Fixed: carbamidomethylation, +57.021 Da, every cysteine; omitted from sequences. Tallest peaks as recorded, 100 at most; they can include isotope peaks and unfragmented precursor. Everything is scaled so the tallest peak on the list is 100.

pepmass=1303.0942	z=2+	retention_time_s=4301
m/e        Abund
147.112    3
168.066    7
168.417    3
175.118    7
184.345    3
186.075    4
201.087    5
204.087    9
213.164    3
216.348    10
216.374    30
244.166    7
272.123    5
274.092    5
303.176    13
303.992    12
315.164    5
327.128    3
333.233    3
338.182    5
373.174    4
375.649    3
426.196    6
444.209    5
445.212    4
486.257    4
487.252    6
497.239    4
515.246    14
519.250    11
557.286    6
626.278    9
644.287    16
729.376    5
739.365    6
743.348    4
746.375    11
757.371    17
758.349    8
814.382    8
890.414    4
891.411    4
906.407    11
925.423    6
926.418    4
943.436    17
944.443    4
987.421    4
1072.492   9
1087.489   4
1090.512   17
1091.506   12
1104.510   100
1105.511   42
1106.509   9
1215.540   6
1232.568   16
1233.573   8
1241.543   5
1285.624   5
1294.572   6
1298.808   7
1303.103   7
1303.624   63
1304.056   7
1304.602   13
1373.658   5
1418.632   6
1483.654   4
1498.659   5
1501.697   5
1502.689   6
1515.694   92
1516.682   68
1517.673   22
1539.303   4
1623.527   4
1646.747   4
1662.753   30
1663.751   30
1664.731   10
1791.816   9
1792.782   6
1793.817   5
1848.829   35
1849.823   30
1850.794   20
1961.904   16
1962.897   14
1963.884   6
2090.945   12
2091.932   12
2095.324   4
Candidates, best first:
#1 AEASGVELGEFPDAQPTCGGLSEGAR (99%)
Modifications: only the fixed ones; Calculated mass: 2604.1762 Da; Precursor error: -0.9 ppm; Matched intensity: 64%; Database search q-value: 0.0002; From protein: Niban apoptosis regulator 1 (NIBAN1, F1N2F1); Position in protein: 891-916; Protein's organism: Bos taurus
Fragment ions:
175.118 y1
201.087 b2
272.123 b3
303.176 y3
315.164 int(ASGV)
373.174 int(SGVE)
487.252 a6
497.239 b6-H2O
515.246 b6
519.250 y5
626.278 b7-H2O
644.287 b7
729.376 a8
739.365 b8-H2O
746.375 y8
757.371 b8
758.349 y15^2+
814.382 b9
906.407 y9
925.423 b10-H2O
926.418 b10-H2O isotope
943.436 b10
944.443 b10 isotope
1072.492 b11-H2O
1087.489 y11-NH3
1090.512 b11
1091.506 b11 isotope
1104.510 y11
1105.511 y11 isotope
1106.509 y11 2nd isotope
1215.540 y12-NH3
1232.568 y12
1233.573 y12 isotope
1294.572 precursor-NH3^2+
1303.103 precursor^2+
1418.632 y14
1483.654 b15-H2O
1498.659 y15-NH3
1501.697 b15
1502.689 b15 isotope
1515.694 y15
1662.753 y16
1663.751 y16 isotope
1791.816 y17
1848.829 y18
1849.823 y18 isotope
1961.904 y19
1962.897 y19 isotope
2090.945 y20
2091.932 y20 isotope

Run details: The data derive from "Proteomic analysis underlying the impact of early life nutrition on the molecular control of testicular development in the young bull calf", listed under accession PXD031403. The biological source of the sample is Bos taurus. Recorded for this sample: material: testes parenchyma. Protease for the digest: trypsin. Instrument and fragmentation method: Q Exactive, HCD.